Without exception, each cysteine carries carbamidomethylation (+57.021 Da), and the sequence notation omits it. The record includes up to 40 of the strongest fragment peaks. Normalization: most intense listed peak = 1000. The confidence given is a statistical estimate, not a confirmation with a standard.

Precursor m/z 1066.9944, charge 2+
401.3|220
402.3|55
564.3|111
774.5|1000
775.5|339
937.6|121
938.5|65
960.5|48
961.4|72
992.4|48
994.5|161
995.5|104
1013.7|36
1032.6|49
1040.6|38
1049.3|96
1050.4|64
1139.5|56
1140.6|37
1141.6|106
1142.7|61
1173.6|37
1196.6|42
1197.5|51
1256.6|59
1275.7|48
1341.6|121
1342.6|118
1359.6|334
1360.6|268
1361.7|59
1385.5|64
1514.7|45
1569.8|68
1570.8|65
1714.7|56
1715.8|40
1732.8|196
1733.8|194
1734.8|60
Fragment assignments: 401.3 y3, 402.3 y3+i, 564.3 y4, 774.5 y6, 775.5 y6+i, 937.6 y7, 938.5 y7+i, 992.4 b8, 994.5 y8, 995.5 y8+i, 1139.5 b9, 1140.6 b9+i, 1141.6 y9, 1142.7 y9+i, 1196.6 b10, 1256.6 y10, 1341.6 b11-H2O, 1359.6 b11, 1360.6 b11+i, 1385.5 y11, 1514.7 y12, 1569.8 b13, 1570.8 b13+i, 1714.7 b14-H2O, 1732.8 b14, 1733.8 b14+i
Shortlist:
1) LQETFEEDFGYPLYPER, 99%
Modifications: none; Formula: C99H137N21O32; Theoretical neutral mass: 2131.9739 Da; Error: +0.2 ppm; Neutral mass: 2131.974 Da; Order taken from the database: L1-F5, P12-L13, P15-R17

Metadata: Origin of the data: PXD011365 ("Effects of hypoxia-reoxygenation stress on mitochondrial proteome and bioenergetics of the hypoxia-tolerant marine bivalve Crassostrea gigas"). Organism(s): Magallana gigas. For digestion, trypsin was used. Fragments were measured at unit resolution, so match them within 0.5 m/z.